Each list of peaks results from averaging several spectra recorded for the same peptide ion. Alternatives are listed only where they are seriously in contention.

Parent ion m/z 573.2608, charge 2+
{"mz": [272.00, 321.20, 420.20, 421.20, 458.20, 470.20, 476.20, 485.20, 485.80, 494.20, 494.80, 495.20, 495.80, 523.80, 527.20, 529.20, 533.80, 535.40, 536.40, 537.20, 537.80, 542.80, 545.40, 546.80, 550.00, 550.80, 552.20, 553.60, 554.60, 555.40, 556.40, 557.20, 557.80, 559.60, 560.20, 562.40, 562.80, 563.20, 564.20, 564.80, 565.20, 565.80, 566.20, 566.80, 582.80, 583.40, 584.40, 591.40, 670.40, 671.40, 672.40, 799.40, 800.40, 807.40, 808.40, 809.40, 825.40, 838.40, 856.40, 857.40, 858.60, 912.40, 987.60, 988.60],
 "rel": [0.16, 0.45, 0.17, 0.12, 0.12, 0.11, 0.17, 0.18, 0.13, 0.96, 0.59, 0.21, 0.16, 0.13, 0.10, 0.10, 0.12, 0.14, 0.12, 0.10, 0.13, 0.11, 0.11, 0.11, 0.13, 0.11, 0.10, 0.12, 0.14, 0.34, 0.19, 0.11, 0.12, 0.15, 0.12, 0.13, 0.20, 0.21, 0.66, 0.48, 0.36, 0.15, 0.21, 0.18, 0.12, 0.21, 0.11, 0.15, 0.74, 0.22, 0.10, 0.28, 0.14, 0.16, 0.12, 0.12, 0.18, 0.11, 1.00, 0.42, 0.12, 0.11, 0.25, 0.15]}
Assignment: ASMGESYVSSK
Conf.: very high
Modifications: none; Intensity explained: 50%; Bonds covered: 9 of 10; Order not shown by the fragments: S10-K11
Peak identities:
ion	m/z
y3	321.20
y4	420.20
b5-18	458.20
b5	476.20
y9(2+)	494.20
y10(2+)	537.80
b6	563.20
prec-18(2+)	564.20
y5	583.40
y6	670.40
y6 M+1	671.40
y7	799.40
y7 M+1	800.40
b8-18	807.40
b8	825.40
y8-18	838.40
y8	856.40
y8 M+1	857.40
b9	912.40
y9	987.60
y9 M+1	988.60

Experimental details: Origin (species): Danio rerio. Tandem mass spectra were obtained by CID. Fragment m/z values are accurate only to about 0.5.